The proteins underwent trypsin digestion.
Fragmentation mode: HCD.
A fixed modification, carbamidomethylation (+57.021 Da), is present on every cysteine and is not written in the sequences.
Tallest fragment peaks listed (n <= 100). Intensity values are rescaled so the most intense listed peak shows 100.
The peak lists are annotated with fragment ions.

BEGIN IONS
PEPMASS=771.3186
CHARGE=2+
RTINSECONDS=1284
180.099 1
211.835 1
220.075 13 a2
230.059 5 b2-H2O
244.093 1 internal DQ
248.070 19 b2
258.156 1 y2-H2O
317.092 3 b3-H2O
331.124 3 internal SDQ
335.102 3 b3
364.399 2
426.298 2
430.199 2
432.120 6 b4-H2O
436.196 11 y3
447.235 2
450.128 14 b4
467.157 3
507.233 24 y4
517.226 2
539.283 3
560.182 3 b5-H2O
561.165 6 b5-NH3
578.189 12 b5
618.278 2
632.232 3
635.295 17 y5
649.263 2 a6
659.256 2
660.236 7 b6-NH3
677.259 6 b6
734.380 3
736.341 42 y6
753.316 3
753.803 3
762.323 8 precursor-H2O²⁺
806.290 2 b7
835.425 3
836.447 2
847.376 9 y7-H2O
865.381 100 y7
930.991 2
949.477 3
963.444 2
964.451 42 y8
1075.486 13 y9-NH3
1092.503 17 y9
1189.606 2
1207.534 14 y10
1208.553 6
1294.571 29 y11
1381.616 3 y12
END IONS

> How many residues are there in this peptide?
Peptide length = 13 residues.

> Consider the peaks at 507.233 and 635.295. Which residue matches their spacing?
Taking the difference yields 128.062, in agreement with glutamine (Q), residue mass 128.059.

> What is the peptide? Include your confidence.
CSSDQVETQACTR [99%]

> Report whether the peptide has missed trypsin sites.
None.

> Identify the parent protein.
Tumor necrosis factor receptor superfamily member 1B (TNFRSF1B, P20333), residues 100 to 112.